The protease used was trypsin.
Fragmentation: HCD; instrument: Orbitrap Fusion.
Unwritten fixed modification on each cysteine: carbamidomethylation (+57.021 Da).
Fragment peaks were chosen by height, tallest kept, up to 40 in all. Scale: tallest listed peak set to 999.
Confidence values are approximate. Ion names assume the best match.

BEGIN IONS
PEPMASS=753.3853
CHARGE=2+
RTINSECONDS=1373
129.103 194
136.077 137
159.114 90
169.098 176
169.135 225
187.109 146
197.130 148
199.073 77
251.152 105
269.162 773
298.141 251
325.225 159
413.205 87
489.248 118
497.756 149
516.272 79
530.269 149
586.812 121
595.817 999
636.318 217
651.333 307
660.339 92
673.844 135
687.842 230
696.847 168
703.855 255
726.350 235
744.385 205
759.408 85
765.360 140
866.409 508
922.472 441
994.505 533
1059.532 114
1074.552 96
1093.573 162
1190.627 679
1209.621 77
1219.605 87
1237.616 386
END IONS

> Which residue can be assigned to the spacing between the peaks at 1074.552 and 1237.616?
gap=163.064; residue=tyrosine (Y); residue mass=163.063

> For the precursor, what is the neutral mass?
1504.756 Da, obtained as 2 × (m/z − 1.00728).

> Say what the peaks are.
136.077 is Y immonium | 159.114 is a2 | 169.098 is b2-H2O | 169.135 is int PV-CO | 187.109 is b2 | 197.130 is int PV | 251.152 is y2-H2O | 269.162 is y2 | 298.141 is b3-H2O | 325.225 is int PVK | 413.205 is b4 | 489.248 is y4 | 497.756 is y8++ | 586.812 is y10-H2O++ | 595.817 is y10++ | 636.318 is y5 | 651.333 is y11-H2O++ | 660.339 is y11++ | 687.842 is b12++ | 703.855 is y12++ | 744.385 is p-H2O++ | 765.360 is y6 | 866.409 is y7 | 994.505 is y8 | 1074.552 is b10 | 1093.573 is y9 | 1190.627 is y10 | 1209.621 is a11 | 1219.605 is b11-H2O | 1237.616 is b11

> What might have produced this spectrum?
VSEPVKTEFGYHL
P(correct): 99%

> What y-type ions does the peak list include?
y2, y4, y5, y6, y7, y8, y9, y10, y11 and y12.